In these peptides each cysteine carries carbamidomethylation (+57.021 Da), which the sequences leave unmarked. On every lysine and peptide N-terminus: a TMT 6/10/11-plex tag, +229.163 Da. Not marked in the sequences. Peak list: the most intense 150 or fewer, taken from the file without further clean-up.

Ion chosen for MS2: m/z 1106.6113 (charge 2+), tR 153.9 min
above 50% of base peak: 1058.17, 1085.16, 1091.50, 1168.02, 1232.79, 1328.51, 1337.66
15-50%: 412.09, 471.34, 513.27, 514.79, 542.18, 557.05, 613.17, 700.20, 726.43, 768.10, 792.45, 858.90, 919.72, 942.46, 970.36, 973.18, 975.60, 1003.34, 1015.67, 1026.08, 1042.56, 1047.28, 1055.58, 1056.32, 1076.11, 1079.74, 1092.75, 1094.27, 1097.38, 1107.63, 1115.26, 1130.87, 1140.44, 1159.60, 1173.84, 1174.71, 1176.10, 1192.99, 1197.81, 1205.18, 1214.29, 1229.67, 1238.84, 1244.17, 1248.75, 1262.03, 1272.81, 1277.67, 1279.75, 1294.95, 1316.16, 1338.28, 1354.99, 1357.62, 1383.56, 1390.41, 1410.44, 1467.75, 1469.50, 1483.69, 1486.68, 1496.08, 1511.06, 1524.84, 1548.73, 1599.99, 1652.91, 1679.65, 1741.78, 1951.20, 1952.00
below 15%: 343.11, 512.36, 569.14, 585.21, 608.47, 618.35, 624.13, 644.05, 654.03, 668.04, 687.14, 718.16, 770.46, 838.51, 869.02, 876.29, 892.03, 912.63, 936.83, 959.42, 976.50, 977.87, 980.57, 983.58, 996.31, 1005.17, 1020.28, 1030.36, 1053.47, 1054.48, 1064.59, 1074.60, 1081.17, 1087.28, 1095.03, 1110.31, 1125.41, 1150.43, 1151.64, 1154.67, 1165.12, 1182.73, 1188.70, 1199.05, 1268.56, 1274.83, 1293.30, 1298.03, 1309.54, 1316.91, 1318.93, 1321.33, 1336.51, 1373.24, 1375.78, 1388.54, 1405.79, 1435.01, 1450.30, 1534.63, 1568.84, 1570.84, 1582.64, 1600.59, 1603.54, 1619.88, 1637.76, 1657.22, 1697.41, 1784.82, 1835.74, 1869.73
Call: LQAALEQAQATLTSPEVGR 99%
Mods: only the fixed ones
Elemental formula: C92[13C]4H163N26[15N]O32
Matched intensity: 12%
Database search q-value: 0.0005
From protein: Nesprin-1 (SYNE1, Q8NF91)
Position in protein: 5644-5662
Observed mass: 2211.208 Da
Order not fixed by the main ion series: T11-L12, S14-R19
Fragment matches: 959.42 y(9), 1030.36 y(10), 1229.67 y(12), 1357.62 y(13), 1486.68 y(14), 1599.99 y(15), 1741.78 y(17), 343.11 b(1), 471.34 b(2), 542.18 b(3), 613.17 b(4), 726.43 b(5), 983.58 b(7), 1054.48 b(8), 1182.73 b(9), 1467.75 b(12), 1568.84 b(13), 838.51 b(6)-NH3

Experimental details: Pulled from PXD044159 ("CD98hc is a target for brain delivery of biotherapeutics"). Biological source: Homo sapiens. Enzymatic digestion was performed using trypsin. Note that the data were acquired on Orbitrap Fusion with CID fragmentation. Fragment m/z values are accurate only to about 0.5.